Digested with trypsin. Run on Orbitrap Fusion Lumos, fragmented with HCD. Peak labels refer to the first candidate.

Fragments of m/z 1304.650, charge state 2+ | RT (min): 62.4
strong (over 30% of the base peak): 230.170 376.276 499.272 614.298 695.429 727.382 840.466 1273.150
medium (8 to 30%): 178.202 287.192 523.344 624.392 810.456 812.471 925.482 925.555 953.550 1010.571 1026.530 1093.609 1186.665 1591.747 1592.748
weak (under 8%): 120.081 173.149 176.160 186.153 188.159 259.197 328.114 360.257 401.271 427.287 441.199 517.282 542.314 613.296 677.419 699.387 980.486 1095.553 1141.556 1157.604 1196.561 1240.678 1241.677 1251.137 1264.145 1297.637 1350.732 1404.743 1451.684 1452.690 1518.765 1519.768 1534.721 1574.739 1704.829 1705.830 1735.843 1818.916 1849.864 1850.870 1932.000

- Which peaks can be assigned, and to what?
  120.081: immonium F
230.170: cleaved tag
259.197: a1
287.192: b1
328.114: internal PDD
376.276: y1
441.199: internal PDDL
499.272: b3
523.344: y2
614.298: b4
624.392: y3
677.419: y4-H2O
695.429: y4
699.387: a5
727.382: b5
810.456: y5
812.471: a6
840.466: b6
925.482: y6
925.555: a7
953.550: b7
1010.571: b8
1026.530: y7
1093.609: b9-CH4SO
1141.556: y8
1157.604: b9
1240.678: b10-CH4SO
1241.677: b10-CH4SO M+1
1451.684: y10
1452.690: y10 M+1
1518.765: b12-CH4SO
1519.768: b12-CH4SO M+1
1534.721: y11-CH4SO
1591.747: y12-CH4SO
1704.829: y13-CH4SO
1705.830: y13-CH4SO M+1
1849.864: b15-CH4SO
1850.870: b15-CH4SO M+1

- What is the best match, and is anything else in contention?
  (tmt)-GPDDLLLGM(ox)FYDTDDATFK(tmt)
Confidence: near certain, 99%

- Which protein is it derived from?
  CD302 antigen (Cd302, Q9DCG2), residues 83 to 101.